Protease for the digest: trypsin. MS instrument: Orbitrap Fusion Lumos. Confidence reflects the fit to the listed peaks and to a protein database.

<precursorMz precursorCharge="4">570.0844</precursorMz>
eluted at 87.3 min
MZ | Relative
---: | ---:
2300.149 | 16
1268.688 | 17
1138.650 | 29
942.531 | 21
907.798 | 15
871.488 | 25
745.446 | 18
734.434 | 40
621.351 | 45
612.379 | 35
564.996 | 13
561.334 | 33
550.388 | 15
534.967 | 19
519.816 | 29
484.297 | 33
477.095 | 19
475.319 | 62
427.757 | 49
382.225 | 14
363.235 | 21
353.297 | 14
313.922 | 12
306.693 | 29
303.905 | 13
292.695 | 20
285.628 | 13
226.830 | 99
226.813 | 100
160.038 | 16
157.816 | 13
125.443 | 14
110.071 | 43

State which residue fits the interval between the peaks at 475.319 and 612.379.
A difference of 137.060 is observed; it matches histidine (H), residue mass 137.059.

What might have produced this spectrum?
(+304.21)-LGHIELATPVAHIWFLR
Confidence: 0.99

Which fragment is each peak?
621.351: y4, 734.434: y5 +I, 871.488: y6 +H, 942.531: y7 +A, 1138.650: y9 +PV, 475.319: b2 +(+304.21)-LG, 612.379: b3 +H, 306.693: b3++, 363.235: b4++ +I, 427.757: b5++ +E, 484.297: b6++ +L, 519.816: b7++ +A, 561.334: b8-H2O++, 110.071: H immonium

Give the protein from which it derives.
DNA-directed RNA polymerase subunit beta' (rpoC, Q6MJ10), residues 102 to 118.

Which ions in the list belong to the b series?
b2, b3, b4, b5, b6 and b7.